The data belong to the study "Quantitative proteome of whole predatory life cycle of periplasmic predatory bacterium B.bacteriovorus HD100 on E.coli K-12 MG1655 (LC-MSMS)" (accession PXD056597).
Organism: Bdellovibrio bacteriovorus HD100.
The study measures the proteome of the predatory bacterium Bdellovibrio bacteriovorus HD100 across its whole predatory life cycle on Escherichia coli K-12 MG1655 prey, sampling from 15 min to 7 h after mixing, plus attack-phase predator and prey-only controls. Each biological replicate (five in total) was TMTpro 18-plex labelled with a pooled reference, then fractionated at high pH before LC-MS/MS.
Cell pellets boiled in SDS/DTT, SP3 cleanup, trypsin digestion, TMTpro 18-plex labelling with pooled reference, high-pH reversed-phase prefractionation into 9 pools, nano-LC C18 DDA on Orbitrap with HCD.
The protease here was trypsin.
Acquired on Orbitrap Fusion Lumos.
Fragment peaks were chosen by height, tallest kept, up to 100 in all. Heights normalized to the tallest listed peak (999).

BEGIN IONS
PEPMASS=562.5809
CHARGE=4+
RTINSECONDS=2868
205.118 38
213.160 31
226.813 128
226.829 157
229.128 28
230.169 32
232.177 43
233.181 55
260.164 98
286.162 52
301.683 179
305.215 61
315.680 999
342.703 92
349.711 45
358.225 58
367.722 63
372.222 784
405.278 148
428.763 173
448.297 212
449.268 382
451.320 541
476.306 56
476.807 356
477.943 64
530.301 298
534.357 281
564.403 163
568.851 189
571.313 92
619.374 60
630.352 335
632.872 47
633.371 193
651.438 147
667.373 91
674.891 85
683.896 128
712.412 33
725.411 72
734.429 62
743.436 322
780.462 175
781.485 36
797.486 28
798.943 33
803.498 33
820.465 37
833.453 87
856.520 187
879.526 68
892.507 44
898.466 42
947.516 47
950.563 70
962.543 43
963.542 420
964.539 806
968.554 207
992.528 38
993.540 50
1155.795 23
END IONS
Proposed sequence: [+304.2071]-TGK[+304.2071]GPSETTESLK[+304.2071] (prob. 99%)
Modifications: a TMTpro tag on the N-terminus, a TMTpro tag on K3 and a TMTpro tag on K13
Theoretical neutral mass: 2246.2940 Da
Bond coverage: 8 of 12
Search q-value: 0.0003
Protein: Uncharacterized protein (Bd0147, Q6MRE0)
Residues: 81-93
Protein's organism: Bdellovibrio bacteriovorus
Precursor neutral mass: 2246.294 Da
Order not fixed by the main ion series: T1-K3, P5-S6, T9-E10
Fragment ions:
305.215,intact tag
448.297,b_3++
451.320,y_1
476.807,b_4++
564.403,y_2
568.851,b_6++
633.371,b_7++
651.438,y_3
674.891,b_8-H2O++
683.896,b_8++
725.411,b_9-H2O++
798.943,b_10++
833.453,b_11-H2O++